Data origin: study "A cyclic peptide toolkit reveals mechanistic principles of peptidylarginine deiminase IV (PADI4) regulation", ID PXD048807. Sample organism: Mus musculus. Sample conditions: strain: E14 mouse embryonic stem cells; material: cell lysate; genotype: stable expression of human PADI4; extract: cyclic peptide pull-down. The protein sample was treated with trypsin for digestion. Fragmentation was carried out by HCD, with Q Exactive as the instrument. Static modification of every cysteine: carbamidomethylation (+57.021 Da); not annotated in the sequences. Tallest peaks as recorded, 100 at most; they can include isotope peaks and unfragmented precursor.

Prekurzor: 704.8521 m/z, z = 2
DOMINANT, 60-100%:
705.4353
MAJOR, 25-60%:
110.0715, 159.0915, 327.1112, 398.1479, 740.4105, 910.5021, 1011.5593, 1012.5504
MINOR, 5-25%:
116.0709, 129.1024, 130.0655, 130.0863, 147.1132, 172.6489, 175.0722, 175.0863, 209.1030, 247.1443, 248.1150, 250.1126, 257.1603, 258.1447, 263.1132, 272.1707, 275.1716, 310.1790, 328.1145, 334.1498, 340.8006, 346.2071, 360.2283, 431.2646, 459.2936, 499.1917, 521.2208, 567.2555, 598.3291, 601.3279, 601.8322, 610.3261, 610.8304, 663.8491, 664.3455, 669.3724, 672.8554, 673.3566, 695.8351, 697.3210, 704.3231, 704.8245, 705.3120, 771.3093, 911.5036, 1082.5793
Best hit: (+42.01)-M(+15.99)HATGLAAPAGTPR 99%
Modified residues: acetylation on the N-terminus and oxidation on M1; Elemental formula: C59H97N19O19S; Monoisotopic mass: 1407.6929 Da; Matched intensity: 49%; Bonds covered: 8 of 13; From protein: Protein YIF1B (Yif1b, Q9CX30); Organism: Mus musculus; Order taken from the database: G5-L6, P9-T12, P13-R14
Assignments: 1011.56 y(11), 327.11 b(2), 110.07 Imm-H, 398.15 b(3), 740.41 y(8), 910.50 y(10), 598.33 y(6), 209.10 int HA, 1082.58 y(12), 610.33 y(13)++, 263.11 b(2)-CH4SO, 272.17 y(2), 911.50 y(10) isotope, 334.15 b(3)-CH4SO, 601.33 y(13)-H2O++, 669.37 y(7), 499.19 b(4), 672.86 precursor-CH4SO++, 695.84 precursor-H2O++, 673.36 precursor-CH4SO++ isotope, 610.83 y(13)++ isotope, 328.11 b(2) isotope, 601.83 y(13)-H2O++ isotope